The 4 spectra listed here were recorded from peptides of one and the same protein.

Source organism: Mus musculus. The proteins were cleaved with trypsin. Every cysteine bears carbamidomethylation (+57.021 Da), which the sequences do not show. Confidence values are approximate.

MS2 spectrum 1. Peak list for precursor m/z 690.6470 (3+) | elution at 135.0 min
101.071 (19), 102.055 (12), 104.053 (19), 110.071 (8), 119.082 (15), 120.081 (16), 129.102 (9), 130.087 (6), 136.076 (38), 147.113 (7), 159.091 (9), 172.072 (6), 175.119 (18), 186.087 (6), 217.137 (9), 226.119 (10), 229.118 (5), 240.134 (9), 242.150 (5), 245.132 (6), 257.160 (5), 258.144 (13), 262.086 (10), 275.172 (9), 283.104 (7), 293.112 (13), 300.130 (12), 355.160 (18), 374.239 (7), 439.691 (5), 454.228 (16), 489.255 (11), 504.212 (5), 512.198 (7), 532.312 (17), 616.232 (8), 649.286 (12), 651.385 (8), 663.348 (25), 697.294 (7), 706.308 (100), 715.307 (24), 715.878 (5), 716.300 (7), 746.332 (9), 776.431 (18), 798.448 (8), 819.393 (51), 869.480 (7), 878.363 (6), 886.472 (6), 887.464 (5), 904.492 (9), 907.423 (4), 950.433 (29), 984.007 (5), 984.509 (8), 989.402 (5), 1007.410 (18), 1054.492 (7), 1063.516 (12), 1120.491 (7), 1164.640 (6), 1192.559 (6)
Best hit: TCPQEVYELMLGCWQR
Confidence: almost certain
Lower-ranked matches: none close
Peak labels: 101.071 immonium Q, 102.055 immonium E, 104.053 immonium M, 136.076 immonium Y, 159.091 immonium W, 175.119 y(1), 226.119 internal-PQ, 229.118 internal-EV, 245.132 y(3)++, 262.086 b(2), 293.112 internal-YE, 355.160 internal-PQE, 454.228 internal-PQEV, 489.255 y(3), 649.286 y(4), 697.294 b(6)-H2O, 706.308 y(5), 715.307 b(6), 746.332 internal-PQEVYE, 819.393 y(6), 878.363 b(7), 950.433 y(7), 989.402 b(8)-H2O, 1007.410 b(8), 1063.516 y(8), 1120.491 b(9), 1192.559 y(9)

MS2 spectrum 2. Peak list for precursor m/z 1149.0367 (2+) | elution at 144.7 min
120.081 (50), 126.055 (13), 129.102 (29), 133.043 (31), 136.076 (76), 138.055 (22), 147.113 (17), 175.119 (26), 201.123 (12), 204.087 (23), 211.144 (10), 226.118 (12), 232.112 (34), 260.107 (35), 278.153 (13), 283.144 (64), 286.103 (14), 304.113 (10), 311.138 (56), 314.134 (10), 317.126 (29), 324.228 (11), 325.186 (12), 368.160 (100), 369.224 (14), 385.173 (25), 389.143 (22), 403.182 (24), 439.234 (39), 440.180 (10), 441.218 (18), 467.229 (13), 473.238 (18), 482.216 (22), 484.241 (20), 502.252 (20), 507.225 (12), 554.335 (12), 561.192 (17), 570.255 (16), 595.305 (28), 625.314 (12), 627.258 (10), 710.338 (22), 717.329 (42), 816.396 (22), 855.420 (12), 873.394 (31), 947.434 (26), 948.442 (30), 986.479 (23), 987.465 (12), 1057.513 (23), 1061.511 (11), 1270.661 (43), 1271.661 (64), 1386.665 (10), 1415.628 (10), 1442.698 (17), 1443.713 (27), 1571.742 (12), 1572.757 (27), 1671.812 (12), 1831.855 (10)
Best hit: FYGVCVEGDPLIMVFEYMK
Confidence: almost certain
Lower-ranked matches: none close
Peak labels: 120.081 immonium F, 129.102 y(1)-H2O, 133.043 immonium C(cam), 136.076 immonium Y, 147.113 y(1), 278.153 y(2), 283.144 a(2), 311.138 b(2), 317.126 internal-GVC, 324.228 internal-PLI, 368.160 b(3), 439.234 a(4), 440.180 internal-FEY, 441.218 y(3), 467.229 b(4), 507.225 internal-MVFE, 554.335 internal-PLIMV, 570.255 y(4), 627.258 b(5), 717.329 y(5), 816.396 y(6), 947.434 y(7), 948.442 y(7) 13C, 1270.661 y(10), 1271.661 y(10) 13C, 1442.698 y(12), 1443.713 y(12) 13C, 1571.742 y(13)

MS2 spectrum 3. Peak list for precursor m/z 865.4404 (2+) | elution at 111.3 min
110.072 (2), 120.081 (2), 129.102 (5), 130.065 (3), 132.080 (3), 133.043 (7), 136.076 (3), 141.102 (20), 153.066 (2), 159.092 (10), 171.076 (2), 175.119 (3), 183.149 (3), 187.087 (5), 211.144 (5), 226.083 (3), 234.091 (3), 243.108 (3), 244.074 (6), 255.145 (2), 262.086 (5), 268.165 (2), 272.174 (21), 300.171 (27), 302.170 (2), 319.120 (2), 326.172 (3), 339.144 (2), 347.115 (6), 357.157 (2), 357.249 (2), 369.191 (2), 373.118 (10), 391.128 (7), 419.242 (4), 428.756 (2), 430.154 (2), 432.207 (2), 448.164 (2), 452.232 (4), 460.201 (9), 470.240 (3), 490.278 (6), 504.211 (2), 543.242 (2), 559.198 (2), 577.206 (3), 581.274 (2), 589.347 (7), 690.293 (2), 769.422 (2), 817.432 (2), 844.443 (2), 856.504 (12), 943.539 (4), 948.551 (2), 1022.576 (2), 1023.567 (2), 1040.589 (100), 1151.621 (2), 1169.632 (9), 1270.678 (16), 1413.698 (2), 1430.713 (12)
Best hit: IWCTEPSPGIVAFPR
Confidence: almost certain
Lower-ranked matches: none close
Peak labels: 120.081 immonium F, 133.043 immonium C(cam), 159.092 immonium W, 175.119 y(1), 234.091 internal-CT-CO, 244.074 internal-CT-H2O, 255.145 y(2)-NH3, 262.086 internal-CT, 268.165 internal-PGI, 272.174 y(2), 300.171 b(2), 319.120 internal-WC-CO, 347.115 internal-WC, 373.118 internal-CTE-H2O, 391.128 internal-CTE, 419.242 y(3), 428.756 y(8)++, 430.154 internal-WCT-H2O, 432.207 a(3), 448.164 internal-WCT, 460.201 b(3), 490.278 y(4), 543.242 b(4)-H2O, 577.206 internal-WCTE, 589.347 y(5), 690.293 b(5), 856.504 y(8), 943.539 y(9), 1022.576 y(10)-H2O, 1023.567 y(10)-NH3, 1040.589 y(10), 1151.621 y(11)-H2O, 1169.632 y(11), 1270.678 y(12), 1430.713 y(13)

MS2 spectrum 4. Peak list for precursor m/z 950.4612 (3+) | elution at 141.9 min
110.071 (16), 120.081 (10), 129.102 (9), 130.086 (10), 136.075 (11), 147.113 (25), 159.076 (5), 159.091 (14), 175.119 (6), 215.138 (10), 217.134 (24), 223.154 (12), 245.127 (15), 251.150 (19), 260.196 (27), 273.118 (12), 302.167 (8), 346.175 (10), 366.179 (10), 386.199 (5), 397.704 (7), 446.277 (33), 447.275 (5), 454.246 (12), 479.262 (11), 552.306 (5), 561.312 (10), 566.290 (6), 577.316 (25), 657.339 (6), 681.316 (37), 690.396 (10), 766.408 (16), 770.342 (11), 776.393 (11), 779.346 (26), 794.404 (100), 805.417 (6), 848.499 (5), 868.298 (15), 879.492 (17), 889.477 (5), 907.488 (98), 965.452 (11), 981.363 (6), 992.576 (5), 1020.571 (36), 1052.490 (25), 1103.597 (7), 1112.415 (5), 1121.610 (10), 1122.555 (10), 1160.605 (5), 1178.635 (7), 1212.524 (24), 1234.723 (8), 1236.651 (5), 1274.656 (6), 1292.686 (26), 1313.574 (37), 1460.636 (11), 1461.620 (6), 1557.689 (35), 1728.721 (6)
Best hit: HLDLSDLILTGNPFTCSCDIMWLK
Confidence: almost certain
Lower-ranked matches: none close
Peak labels: 110.071 immonium H, 120.081 immonium F, 129.102 y(1)-H2O, 130.086 y(1)-NH3, 147.113 y(1), 159.076 internal-TG, 159.091 immonium W, 215.138 internal-LT, 217.134 internal-PF-CO, 223.154 a(2), 245.127 internal-PF, 251.150 b(2), 260.196 y(2), 273.118 internal-TGN, 346.175 internal-PFT, 366.179 b(3), 397.704 b(7)++, 446.277 y(3), 454.246 b(8)++, 479.262 b(4), 552.306 b(10)-H2O++, 561.312 b(10)++, 566.290 b(5), 577.316 y(4), 681.316 b(6), 690.396 y(5), 766.408 a(7), 770.342 y(12)-H2O++, 776.393 b(7)-H2O, 779.346 y(12)++, 794.404 b(7), 805.417 y(6), 879.492 a(8), 889.477 b(8)-H2O, 907.488 b(8), 965.452 y(7), 992.576 a(9), 1020.571 b(9), 1052.490 y(8), 1103.597 b(10)-H2O, 1121.610 b(10), 1178.635 b(11), 1212.524 y(9), 1274.656 b(12)-H2O, 1292.686 b(12), 1313.574 y(10), 1460.636 y(11), 1557.689 y(12), 1728.721 y(14)

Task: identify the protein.
BDNF/NT-3 growth factors receptor (Ntrk2, P15209).

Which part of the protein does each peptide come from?
IWCTEPSPGIVAFPR (43-57), HLDLSDLILTGNPFTCSCDIMWLK (137-160), FYGVCVEGDPLIMVFEYMK (602-620), TCPQEVYELMLGCWQR (776-791).

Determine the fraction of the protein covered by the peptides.
74 of 821 residues covered (9%).